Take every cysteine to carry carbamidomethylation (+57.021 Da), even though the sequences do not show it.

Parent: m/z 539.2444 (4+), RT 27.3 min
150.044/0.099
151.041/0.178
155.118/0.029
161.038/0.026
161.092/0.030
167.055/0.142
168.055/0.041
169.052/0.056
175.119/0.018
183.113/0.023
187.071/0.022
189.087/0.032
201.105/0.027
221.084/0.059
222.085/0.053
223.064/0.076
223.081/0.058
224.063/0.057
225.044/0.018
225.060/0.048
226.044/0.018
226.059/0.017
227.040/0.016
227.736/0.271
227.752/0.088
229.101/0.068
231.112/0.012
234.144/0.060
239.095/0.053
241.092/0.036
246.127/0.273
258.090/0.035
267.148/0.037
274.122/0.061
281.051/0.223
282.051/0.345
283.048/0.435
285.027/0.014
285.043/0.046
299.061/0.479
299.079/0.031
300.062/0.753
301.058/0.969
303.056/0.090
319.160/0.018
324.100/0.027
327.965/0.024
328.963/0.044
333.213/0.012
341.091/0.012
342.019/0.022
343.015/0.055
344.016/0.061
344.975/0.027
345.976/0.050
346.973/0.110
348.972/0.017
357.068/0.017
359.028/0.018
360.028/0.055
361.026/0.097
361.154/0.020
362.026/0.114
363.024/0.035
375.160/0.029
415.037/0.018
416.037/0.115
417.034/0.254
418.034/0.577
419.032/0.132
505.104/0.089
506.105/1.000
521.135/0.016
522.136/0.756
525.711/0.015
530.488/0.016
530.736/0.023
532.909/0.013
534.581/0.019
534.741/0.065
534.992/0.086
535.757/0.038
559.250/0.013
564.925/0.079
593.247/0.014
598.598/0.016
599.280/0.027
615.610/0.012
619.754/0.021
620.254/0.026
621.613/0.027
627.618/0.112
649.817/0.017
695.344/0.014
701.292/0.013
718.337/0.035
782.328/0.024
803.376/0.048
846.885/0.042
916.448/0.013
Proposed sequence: CLSTPCHTSGHICYFVSK (0.90)
Modified residues: only the fixed ones; Elemental formula: C92H140N26O28S3; Theoretical neutral mass: 2152.9493 Da; Error: -0.4 ppm; Share of listed intensity explained: 10%; Backbone bonds with an ion: 10 of 17; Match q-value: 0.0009; Order not shown by the fragments: C1-L2, T8-H11, C13-F15, S17-K18
Ions assigned: 234.144 = y2, 246.127 = a2, 274.122 = b2, 333.213 = y3, 361.154 = b3, 534.741 = p-H2O++++, 534.992 = p-NH3++++, 559.250 = b5, 564.925 = y14+++, 619.754 = b11++, 620.254 = b11++ 13C, 627.618 = y16+++, 649.817 = y11++, 718.337 = y12++, 803.376 = y6, 846.885 = y14++, 916.448 = y7

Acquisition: Proteins were subjected to digestion with trypsin. Method used for fragmentation: HCD.